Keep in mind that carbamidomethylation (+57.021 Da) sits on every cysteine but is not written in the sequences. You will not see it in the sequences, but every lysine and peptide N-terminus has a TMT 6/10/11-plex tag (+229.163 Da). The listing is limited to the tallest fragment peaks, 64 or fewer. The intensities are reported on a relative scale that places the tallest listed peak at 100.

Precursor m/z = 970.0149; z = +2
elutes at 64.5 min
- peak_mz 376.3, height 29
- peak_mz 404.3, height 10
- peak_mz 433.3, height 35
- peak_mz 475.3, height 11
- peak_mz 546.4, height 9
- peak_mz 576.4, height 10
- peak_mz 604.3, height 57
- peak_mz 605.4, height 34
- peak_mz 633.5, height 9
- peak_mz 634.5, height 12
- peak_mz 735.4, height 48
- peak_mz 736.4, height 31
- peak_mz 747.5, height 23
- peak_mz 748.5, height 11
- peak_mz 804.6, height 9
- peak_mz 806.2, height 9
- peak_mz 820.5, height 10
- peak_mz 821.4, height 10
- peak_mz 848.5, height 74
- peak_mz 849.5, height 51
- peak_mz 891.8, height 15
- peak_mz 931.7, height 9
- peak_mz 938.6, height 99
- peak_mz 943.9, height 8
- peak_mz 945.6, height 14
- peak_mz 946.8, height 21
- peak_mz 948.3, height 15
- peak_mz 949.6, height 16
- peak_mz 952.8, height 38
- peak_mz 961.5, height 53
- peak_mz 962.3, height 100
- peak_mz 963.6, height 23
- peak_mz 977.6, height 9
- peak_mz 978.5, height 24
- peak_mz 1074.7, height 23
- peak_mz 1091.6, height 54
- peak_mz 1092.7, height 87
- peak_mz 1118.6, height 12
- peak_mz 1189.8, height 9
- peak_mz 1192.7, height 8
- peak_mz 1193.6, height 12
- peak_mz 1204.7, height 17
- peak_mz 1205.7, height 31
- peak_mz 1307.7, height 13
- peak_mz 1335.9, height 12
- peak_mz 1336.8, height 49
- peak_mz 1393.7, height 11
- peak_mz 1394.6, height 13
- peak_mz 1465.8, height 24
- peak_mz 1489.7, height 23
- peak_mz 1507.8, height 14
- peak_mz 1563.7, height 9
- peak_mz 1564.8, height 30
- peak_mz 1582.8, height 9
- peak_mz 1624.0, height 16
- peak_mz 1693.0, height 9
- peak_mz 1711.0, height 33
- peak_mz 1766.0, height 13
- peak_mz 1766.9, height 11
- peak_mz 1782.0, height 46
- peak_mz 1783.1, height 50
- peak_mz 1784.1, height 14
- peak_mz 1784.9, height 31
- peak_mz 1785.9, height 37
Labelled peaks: 433.3 is y2 +GK, 633.5 is y4 +SL, 747.5 is y5 +N, 848.5 is y6 +T, 1091.6 is y8 +EN, 1204.7 is y9 +I, 1335.9 is y10 +M, 404.3 is b2 +SS, 475.3 is b3 +A, 604.3 is b4 +E, 735.4 is b5 +M, 977.6 is b7 +IE, 1192.7 is b9 +NT, 1393.7 is b11 +NS, 1563.7 is b13 +LG, 945.6 is y7-NH3, 1489.7 is b12-NH3, 576.4 is a4, 820.5 is a6, 376.3 is y1 or a2, 546.4 is y3 or y8^2, 1074.7 is y8-NH3 or b8-NH3, 748.5 is y5 isotope, 849.5 is y6 isotope
Suggested sequence: SSAEMIENTNSLGK, probability 0.99
Monoisotopic mass: 1938.0134 Da
Error: +1.0 ppm
Intensity explained: 34%
Backbone bonds with an ion: 12 of 13
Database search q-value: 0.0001
Species: Homo sapiens
Order taken from the database: S1-S2

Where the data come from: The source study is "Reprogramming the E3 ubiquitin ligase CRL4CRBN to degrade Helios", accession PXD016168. The sample material stems from Homo sapiens. Conditions of this sample: run type: fraction series; strain: Jurkat; material: cells; health: T-cell acute lymphoblastic leukemia cell line; time: 4 hours; tmt channels: vehicle (DMSO) x3, ALV1 1 µM, ALV2 1 µM; fraction: 11. Protein digestion was performed with trypsin. Fragment spectra were generated by CID and measured on Orbitrap Fusion Lumos. Fragments were measured at unit resolution, so match them within 0.5 m/z.